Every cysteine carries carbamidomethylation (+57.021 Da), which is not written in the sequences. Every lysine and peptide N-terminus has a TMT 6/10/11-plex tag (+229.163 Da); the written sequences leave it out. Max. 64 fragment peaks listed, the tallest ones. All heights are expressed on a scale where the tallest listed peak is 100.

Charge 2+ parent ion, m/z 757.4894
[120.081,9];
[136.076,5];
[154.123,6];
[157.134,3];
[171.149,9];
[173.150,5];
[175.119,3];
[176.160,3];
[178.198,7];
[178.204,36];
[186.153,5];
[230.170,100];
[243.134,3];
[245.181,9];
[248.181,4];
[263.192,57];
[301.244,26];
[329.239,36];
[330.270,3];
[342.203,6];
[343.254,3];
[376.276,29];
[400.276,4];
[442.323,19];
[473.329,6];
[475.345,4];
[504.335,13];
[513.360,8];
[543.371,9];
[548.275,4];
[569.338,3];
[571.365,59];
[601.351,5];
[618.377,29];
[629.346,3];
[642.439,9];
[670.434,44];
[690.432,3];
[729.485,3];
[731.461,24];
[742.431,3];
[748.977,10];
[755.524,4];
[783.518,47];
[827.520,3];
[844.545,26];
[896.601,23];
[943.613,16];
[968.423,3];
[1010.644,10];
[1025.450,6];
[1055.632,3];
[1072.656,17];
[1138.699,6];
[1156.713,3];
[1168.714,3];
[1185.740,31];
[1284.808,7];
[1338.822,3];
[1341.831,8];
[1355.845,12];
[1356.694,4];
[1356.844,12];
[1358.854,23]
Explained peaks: {"376.276": "y1 +K", "504.335": "y2 +Q", "618.377": "y3 +N", "731.461": "y4 +L", "844.545": "y5 +L", "943.613": "y6 +V", "1072.656": "y7 +E", "1185.740": "y8 +L", "329.239": "b1 +V", "442.323": "b2 +L", "571.365": "b3 +E", "670.434": "b4 +V", "783.518": "b5 +L", "896.601": "b6 +L", "1010.644": "b7 +N", "1138.699": "b8 +Q", "601.351": "y3-NH3", "827.520": "y5-NH3", "1055.632": "y7-NH3", "1168.714": "y8-NH3", "301.244": "a1", "543.371": "a3", "642.439": "a4", "755.524": "a5", "748.977": "prec-NH3 2+", "243.134": "internal LE", "342.203": "internal LEV", "230.170": "tag ion"}
Peptide call: VLEVLLNQK - very strong, 99%
Elemental formula: C64[13C]8H126N14[15N]2O18
Calculated monoisotopic mass: 1512.9645 Da
Precursor mass error: -0.2 ppm
Explained intensity: 68%
Bonds covered: 8 of 8
Residues whose order the peaks leave open: none

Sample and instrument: Organism(s): Mus musculus. Sample conditions: run type: fraction series; material: liver; genotype: Hlcs floxed; time: 24 h fasted; tmt mix: eGFP-injected control and iCre-injected Hlcs liver knockout; fraction: 24. The digesting enzyme was trypsin. The peptide ions were fragmented by HCD; the mass spectrometer was Orbitrap Fusion Lumos.